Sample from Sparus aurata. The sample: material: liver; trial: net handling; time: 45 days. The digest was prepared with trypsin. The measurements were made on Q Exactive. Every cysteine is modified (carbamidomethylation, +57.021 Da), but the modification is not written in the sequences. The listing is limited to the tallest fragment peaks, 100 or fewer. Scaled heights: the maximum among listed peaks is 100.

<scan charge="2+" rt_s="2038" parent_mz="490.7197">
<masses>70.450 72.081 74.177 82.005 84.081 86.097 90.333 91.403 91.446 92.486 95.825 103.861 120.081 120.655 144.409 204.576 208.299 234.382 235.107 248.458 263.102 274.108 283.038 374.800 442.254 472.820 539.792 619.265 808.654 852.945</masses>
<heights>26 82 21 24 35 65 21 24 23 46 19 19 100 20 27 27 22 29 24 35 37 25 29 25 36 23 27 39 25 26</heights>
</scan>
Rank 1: FDVEEEGR
Conf.: very likely, 90%
Alternative assignments: none
Calculated monoisotopic mass: 979.4247 Da; Matched intensity: 29%; Bond coverage: 2 of 7; Taxon: Sparus aurata; Residues the ladder does not order: F1-D2, E4-R8
Annotation:
72.081	immonium V
120.081	immonium F
235.107	a2
263.102	b2
619.265	y5